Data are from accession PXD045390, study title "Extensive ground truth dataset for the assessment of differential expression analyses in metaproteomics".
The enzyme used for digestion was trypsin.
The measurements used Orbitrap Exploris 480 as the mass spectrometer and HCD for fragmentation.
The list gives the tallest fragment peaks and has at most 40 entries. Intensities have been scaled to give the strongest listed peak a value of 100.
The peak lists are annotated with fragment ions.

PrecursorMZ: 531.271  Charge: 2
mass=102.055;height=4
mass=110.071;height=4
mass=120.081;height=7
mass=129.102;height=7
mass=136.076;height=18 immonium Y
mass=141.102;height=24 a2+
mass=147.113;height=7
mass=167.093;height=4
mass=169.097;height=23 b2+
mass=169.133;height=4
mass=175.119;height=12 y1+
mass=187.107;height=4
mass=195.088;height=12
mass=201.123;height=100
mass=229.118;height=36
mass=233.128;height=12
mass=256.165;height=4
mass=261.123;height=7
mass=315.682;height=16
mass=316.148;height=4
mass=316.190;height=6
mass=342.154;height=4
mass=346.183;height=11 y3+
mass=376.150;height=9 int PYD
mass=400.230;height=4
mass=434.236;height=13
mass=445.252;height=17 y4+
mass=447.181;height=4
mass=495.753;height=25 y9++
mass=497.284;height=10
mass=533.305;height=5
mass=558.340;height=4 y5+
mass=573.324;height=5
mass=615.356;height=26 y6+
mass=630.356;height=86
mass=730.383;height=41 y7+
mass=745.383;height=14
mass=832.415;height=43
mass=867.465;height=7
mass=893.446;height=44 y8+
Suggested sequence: APYDGIVGNR
Confidence: very strong
PTMs: none | Elemental formula: C46H72N14O15 | Theoretical neutral mass: 1060.5302 Da | Intensity explained: 37% | Bond coverage: 8 of 9 | Residues the ladder does not order: G8-N9
Probably mixed in: DLSDPVTTGR, charge 2, m/z 530.77; its peaks: b2+ 229.12, b3+ 316.15, y4+ 434.24, y5+ 533.31, y6+ 630.36, y7+ 745.38, y8+ 832.42